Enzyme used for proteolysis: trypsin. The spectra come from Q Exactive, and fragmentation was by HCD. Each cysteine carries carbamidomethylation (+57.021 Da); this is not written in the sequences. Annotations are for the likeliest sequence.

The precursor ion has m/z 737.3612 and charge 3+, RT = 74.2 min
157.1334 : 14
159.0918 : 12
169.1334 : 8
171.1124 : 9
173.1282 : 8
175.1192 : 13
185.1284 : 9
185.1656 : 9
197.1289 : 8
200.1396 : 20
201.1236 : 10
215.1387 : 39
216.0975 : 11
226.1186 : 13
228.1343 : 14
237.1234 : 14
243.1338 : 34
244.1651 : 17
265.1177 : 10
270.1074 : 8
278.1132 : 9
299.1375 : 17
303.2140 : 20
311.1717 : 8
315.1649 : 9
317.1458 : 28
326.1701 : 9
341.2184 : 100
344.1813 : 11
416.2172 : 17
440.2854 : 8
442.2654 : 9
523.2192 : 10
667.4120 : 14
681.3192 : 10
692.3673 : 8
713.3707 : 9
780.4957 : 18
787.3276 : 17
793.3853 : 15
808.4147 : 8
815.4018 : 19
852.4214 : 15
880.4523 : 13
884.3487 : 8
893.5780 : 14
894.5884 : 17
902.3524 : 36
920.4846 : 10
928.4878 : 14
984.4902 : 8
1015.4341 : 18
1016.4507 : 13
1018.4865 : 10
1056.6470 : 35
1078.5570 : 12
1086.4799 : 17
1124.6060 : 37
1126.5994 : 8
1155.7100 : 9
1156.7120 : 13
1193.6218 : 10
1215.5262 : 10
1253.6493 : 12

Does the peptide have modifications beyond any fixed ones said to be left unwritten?
Yes, report deamidation on N6.

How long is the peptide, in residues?
Peptide length = 18 residues.

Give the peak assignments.
175.1192: y1 | 303.2140: y2 | 815.4018: y6 | 928.4878: y7 | 1124.6060: y9 | 1253.6493: y10 | 713.3707: y12^2 | 852.4214: y14^2 | 243.1338: b2 | 344.1813: b3 | 1018.4865: b17^2 | 326.1701: b3-H2O | 215.1387: a2

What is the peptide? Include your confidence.
LETYYN(+0.98)ATEPVISFYDKR
Match confidence: high

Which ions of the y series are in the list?
y1, y2, y6, y7, y9, y10, y12 and y14.